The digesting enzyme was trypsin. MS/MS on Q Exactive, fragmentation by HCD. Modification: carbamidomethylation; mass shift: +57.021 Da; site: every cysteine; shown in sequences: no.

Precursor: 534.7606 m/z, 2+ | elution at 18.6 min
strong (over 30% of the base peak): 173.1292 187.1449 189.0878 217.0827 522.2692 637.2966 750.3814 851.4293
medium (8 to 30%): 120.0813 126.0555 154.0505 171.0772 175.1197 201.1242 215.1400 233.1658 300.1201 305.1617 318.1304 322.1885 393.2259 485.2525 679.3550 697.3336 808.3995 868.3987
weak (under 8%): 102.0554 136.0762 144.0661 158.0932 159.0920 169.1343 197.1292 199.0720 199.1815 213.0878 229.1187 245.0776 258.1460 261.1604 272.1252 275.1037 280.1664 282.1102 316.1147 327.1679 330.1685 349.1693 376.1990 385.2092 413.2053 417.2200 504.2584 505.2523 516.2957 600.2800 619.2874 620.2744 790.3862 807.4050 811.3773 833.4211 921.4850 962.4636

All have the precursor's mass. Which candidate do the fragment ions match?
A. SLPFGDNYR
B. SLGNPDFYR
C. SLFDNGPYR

Choice B (SLGNPDFYR).

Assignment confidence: good
Also possible: SLGNPDYFR (speculative)
Interpreted peaks (first sequence): 175.1197 = y1, 485.2525 = y3, 600.2800 = y4, 697.3336 = y5, 349.1693 = y5^2+, 811.3773 = y6, 868.3987 = y7, 201.1242 = b2, 258.1460 = b3, 158.0932 = y1-NH3, 173.1292 = a2, 120.0813 = imm. F, 136.0762 = imm. Y
Probable co-eluting peptide: SETLDEAFR (2+), giving 217.0827 = b2, 318.1304 = b3, 322.1885 = y2, 393.2259 = y3, 522.2692 = y4, 637.2966 = y5, 750.3814 = y6, 851.4293 = y7